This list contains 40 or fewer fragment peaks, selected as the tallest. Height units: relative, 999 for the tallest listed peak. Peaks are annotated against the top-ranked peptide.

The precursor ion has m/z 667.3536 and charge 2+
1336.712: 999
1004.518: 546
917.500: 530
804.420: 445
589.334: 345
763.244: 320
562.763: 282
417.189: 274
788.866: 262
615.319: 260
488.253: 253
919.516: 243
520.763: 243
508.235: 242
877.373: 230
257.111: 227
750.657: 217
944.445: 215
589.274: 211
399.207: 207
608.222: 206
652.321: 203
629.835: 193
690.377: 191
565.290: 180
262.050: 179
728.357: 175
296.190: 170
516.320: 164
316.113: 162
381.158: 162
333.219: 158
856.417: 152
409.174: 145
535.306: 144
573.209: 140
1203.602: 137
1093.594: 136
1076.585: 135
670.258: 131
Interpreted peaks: 589.334 (y5+), 615.319 (y11-NH3++), 690.377 (y6+), 728.357 (b7-NH3+), 804.420 (y7+), 917.500 (y8+), 1004.518 (y9+)
Sequence: SELSINTTQNVK
Certainty: 90%
Theoretical neutral mass: 1332.6885 Da
Mass error: +3.1 ppm
Intensity explained: 25%
Backbone bonds with an ion: 5 of 11
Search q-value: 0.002
Residues the ladder does not order: S1-L3, T8-K12

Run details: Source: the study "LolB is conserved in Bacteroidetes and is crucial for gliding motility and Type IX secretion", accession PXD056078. Species: Flavobacterium johnsoniae. Proteins were digested with trypsin. MS instrument: timsTOF Pro.